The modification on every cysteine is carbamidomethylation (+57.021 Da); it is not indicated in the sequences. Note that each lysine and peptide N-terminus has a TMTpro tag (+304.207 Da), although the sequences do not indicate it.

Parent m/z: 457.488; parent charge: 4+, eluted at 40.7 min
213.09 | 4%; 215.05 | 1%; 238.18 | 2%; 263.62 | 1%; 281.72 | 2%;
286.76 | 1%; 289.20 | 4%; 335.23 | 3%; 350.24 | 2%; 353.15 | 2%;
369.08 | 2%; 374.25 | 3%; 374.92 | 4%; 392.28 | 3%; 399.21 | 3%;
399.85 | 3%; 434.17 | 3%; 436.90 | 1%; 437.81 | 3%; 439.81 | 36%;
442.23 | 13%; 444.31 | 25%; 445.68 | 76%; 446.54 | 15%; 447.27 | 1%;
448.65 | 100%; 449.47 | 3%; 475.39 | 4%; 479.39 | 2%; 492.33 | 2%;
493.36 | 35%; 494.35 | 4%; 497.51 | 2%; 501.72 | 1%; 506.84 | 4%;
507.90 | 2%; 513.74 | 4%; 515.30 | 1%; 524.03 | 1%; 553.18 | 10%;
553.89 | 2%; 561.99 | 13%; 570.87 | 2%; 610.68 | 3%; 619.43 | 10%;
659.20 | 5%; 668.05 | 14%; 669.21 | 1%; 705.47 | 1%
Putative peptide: STPDQT(-h2o)IVHTGDNR
How sure: 0.40
Runners-up: STPD(-h2o)QTIVHTGDNR, 0.20; ST(-h2o)PDQTIVHTGDNR, 0.10; S(-h2o)TPDQTIVHTGDNR, 0.10
The doubt is over which residue is modified.
Measured neutral mass: 1825.923 Da
Interpreted peaks under the best match:
213.09 | 4% (?); 215.05 | 1% (?); 238.18 | 2% (?); 263.62 | 1% (?); 281.72 | 2% (y5(2+));
286.76 | 1% (?); 289.20 | 4% (y2); 335.23 | 3% (?); 350.24 | 2% (?); 353.15 | 2% (?);
369.08 | 2% (?); 374.25 | 3% (?); 374.92 | 4% (?); 392.28 | 3% (b1); 399.21 | 3% (?);
399.85 | 3% (y7(2+)); 434.17 | 3% (?); 436.90 | 1% (?); 437.81 | 3% (?); 439.81 | 36% (?);
442.23 | 13% (?); 444.31 | 25% (y4-17); 445.68 | 76% (y12(3+)); 446.54 | 15% (?); 447.27 | 1% (?);
448.65 | 100% (?); 449.47 | 3% (?); 475.39 | 4% (b2-18); 479.39 | 2% (?); 492.33 | 2% (?);
493.36 | 35% (b2); 494.35 | 4% (b2 iso1); 497.51 | 2% (?); 501.72 | 1% (?); 506.84 | 4% (?);
507.90 | 2% (?); 513.74 | 4% (?); 515.30 | 1% (?); 524.03 | 1% (?); 553.18 | 10% (y10-18(2+) or y10-17(2+));
553.89 | 2% (?); 561.99 | 13% (y10(2+)); 570.87 | 2% (?); 610.68 | 3% (?); 619.43 | 10% (y11(2+));
659.20 | 5% (?); 668.05 | 14% (y12(2+)); 669.21 | 1% (?); 705.47 | 1% (?)

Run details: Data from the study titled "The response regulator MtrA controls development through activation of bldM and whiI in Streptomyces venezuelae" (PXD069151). Source organism: Streptomyces venezuelae. Sample details: strain: NRRL B-65442; material: mycelium from agar colonies; time: 5 days; mixed channels: wild type and mtrA deletion, each on MYM agar and R2YE agar; genome: NZ_CP018074.1. enzyme=trypsin. Spectra from Orbitrap Eclipse, fragmentation method CID. Fragments were measured at unit resolution, so match them within 0.5 m/z.